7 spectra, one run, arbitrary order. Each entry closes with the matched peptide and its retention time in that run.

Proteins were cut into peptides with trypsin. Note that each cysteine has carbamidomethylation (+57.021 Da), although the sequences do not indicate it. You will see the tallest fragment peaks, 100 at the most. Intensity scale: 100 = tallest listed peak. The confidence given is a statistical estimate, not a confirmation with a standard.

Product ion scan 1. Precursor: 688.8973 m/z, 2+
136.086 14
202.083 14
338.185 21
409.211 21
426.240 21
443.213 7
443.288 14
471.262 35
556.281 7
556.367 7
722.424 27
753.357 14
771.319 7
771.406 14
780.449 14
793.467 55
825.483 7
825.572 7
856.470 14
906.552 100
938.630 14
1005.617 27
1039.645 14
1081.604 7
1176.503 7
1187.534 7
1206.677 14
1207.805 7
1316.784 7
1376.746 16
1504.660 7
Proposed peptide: AVSNVIASLIYAR
Est. probability: 0.99
Annotated peaks: 409.211: y3 +YAR, 722.424: y6 +SLI, 793.467: y7 +A, 906.552: y8 +I, 1005.617: y9 +V, 1206.677: y11 +SN, 471.262: b5, 202.083: int. SN
RT (min): 62.6

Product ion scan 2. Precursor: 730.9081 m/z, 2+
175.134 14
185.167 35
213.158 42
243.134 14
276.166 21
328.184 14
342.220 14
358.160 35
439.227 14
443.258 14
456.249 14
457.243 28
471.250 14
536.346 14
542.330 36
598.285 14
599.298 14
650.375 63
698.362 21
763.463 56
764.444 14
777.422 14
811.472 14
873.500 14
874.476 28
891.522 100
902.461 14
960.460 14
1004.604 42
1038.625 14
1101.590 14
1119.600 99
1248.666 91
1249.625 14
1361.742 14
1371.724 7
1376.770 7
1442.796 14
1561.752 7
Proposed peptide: VLEDIQLNLFTR
Est. probability: 0.99
Annotated peaks: 276.166: y2 +TR, 536.346: y4 +LF, 650.375: y5 +N, 763.463: y6 +L, 891.522: y7 +Q, 1004.604: y8 +I, 1119.600: y9 +D, 1248.666: y10 +E, 1361.742: y11 +L, 213.158: b2 +VL, 342.220: b3 +E, 457.243: b4 +D, 698.362: b6 +IQ, 811.472: b7 +L, 1038.625: b9 +NL, 873.500: y7-H2O, 874.476: y7-NH3, 1101.590: y9-H2O, 439.227: b4-H2O, 185.167: a2, 243.134: int. LE, 358.160: int. LED, 471.250: int. LEDI
RT (min): 62.1

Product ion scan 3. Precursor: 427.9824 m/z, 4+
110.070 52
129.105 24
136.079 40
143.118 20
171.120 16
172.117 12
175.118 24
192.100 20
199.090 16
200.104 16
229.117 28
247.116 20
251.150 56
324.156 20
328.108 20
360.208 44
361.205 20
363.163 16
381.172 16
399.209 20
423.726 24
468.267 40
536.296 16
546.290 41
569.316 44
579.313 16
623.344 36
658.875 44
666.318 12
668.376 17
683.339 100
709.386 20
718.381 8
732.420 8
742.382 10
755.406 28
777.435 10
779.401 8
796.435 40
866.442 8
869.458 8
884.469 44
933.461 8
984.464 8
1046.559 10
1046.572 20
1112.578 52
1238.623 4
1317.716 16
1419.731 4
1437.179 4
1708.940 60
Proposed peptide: KYTAAQLHLHWGQR
Est. probability: 0.99
Annotated peaks: 175.118: y1 +R, 360.208: y3 +GQ, 546.290: y4 +W, 683.339: y5 +H, 796.435: y6 +L, 933.461: y7 +H, 1046.559: y8 +L, 623.344: y10++ +AQ, 658.875: y11++ +A, 709.386: y12++ +T, 666.318: y5-NH3, 779.401: y6-NH3, 579.313: y9-NH3++, 423.726: p-NH3++++, 1708.940: p, 200.104: int. AQ, 251.150: int. LH, 324.156: int. HW, 381.172: int. HWG, 110.070: immonium H, 136.079: immonium Y, 361.205: y3 13C
RT (min): 26.8

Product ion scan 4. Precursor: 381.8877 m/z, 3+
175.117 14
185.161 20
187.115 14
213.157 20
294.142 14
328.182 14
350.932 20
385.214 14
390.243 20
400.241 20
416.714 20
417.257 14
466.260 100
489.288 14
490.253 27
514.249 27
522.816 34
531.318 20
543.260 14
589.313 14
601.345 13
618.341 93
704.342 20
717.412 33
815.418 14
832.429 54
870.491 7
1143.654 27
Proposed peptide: VLVDVSNNRK
Est. probability: 0.99
Annotated peaks: 417.257: y3 +NRK, 531.318: y4 +N, 618.341: y5 +S, 717.412: y6 +V, 832.429: y7 +D, 416.714: y7++, 466.260: y8++ +V, 522.816: y9++ +L, 213.157: b2 +VL, 400.241: y3-NH3, 815.418: y7-NH3, 490.253: b9-H2O++, 185.161: a2, 1143.654: p
RT (min): 17.7

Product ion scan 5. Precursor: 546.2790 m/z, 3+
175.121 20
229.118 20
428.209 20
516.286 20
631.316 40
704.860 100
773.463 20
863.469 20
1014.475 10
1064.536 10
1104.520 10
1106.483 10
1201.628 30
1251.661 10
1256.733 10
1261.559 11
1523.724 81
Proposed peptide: LDFTEEEELLSRR
Est. probability: 0.99
Annotated peaks: 175.121: y1 +R, 773.463: y6, 516.286: y8++ +EE, 631.316: y10++ +TE, 704.860: y11++ +F, 1523.724: y12 +D, 229.118: b2 +LD, 1106.483: b9
RT (min): 50.8

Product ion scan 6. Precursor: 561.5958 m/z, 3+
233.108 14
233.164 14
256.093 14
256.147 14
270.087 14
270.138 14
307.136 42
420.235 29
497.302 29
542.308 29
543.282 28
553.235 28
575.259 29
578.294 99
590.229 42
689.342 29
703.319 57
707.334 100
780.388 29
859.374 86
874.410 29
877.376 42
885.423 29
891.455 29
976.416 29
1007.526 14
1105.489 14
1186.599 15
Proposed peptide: KGDCEISSVEGTLCK
Est. probability: 0.99
Annotated peaks: 307.136: y2 +CK, 420.235: y3 +L, 578.294: y5 +GT, 707.334: y6 +E, 590.229: b5, 703.319: b6 +I, 877.376: b8 +SS, 976.416: b9 +V, 1105.489: b10 +E, 553.235: b10++, 689.342: y6-H2O, 859.374: b8-H2O
RT (min): 31.4

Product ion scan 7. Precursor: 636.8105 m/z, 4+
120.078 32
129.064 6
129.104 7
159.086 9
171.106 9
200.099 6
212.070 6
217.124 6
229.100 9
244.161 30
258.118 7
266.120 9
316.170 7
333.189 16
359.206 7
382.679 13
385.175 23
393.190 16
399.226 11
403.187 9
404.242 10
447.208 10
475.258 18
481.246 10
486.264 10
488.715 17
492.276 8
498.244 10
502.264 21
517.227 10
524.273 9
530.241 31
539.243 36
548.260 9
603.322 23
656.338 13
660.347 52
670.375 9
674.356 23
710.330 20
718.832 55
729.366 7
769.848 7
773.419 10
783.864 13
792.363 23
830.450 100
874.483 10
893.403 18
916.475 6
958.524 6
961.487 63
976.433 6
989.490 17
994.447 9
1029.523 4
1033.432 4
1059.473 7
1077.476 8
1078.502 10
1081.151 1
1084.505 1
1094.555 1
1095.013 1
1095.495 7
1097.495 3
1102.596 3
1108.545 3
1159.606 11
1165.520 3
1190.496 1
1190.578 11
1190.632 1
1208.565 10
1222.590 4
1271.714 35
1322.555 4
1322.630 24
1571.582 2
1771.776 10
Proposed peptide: HQHVFDETTLNNFMGLGQAAWK
Est. probability: 0.99
Annotated peaks: 333.189: y2 +WK, 404.242: y3 +A, 475.258: y4 +A, 603.322: y5 +Q, 660.347: y6 +G, 773.419: y7 +L, 830.450: y8 +G, 961.487: y9 +M, 481.246: y9++, 1108.545: y10 +F, 1222.590: y11 +N, 266.120: b2 +HQ, 403.187: b3 +H, 502.264: b4 +V, 382.679: b6++ +FD, 893.403: b7 +E, 447.208: b7++, 994.447: b8 +T, 1095.495: b9 +T, 548.260: b9++, 1208.565: b10 +L, 1322.630: b11 +N, 718.832: b12++ +N, 792.363: b13++ +F, 1771.776: b15 +MG, 129.104: y1-H2O, 316.170: y2-NH3, 385.175: b3-H2O, 976.433: b8-H2O, 488.715: b8-H2O++, 1077.476: b9-H2O, 539.243: b9-H2O++, 1190.578: b10-H2O, 710.330: b12-NH3++, 783.864: b13-NH3++, 1097.495: b20-H2O++, 200.099: int. QA, 258.118: int. AW, 120.078: immonium F
RT (min): 58.7